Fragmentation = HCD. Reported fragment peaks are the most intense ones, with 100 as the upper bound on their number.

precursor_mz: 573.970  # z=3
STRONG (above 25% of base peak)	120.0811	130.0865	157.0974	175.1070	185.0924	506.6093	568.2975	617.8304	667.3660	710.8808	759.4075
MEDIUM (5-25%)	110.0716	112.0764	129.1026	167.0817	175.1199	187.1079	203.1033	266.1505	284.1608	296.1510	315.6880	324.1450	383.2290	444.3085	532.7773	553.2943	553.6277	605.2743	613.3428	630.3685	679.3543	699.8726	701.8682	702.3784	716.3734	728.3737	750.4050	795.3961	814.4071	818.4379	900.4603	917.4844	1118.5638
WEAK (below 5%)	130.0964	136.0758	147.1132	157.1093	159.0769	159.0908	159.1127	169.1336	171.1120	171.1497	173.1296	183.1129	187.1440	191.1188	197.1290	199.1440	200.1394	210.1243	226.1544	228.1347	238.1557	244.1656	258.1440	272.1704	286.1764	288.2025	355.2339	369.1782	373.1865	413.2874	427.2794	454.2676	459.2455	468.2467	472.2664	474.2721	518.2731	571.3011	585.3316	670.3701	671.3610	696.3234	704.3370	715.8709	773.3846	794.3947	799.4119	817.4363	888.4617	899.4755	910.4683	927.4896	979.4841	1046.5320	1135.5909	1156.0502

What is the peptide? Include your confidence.
TTPSVVAFTADGERLVG, probability 99%

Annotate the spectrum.
120.08: Imm-F, 157.10: y2-H2O, 159.11: internal-SV-CO, 171.15: internal-VV-CO, 175.11: y2, 185.09: b2-H2O, 187.11: internal-SV, 199.14: internal-VV, 203.10: b2, 266.15: internal-PSV-H2O, 284.16: internal-PSV, 286.18: internal-SVV, 315.69: y6²⁺, 369.18: b4-H2O, 454.27: internal-PSVVA, 459.25: y9²⁺, 468.25: b5-H2O, 506.61: y15³⁺, 532.78: y10²⁺, 568.30: y11²⁺, 585.33: b6, 613.34: y6-NH3, 617.83: y12²⁺, 630.37: y6, 667.37: y13²⁺, 701.87: y14-H2O²⁺, 702.38: y14-NH3²⁺, 710.88: y14²⁺, 728.37: y7-NH3, 750.41: y15-H2O²⁺, 759.41: y15²⁺, 773.38: b15²⁺, 799.41: y8-NH3, 814.41: b16-NH3²⁺, 899.48: y9-H2O, 900.46: y9-NH3, 917.48: y9, 1046.53: y10-H2O, 1118.56: y11-NH3, 1135.59: y11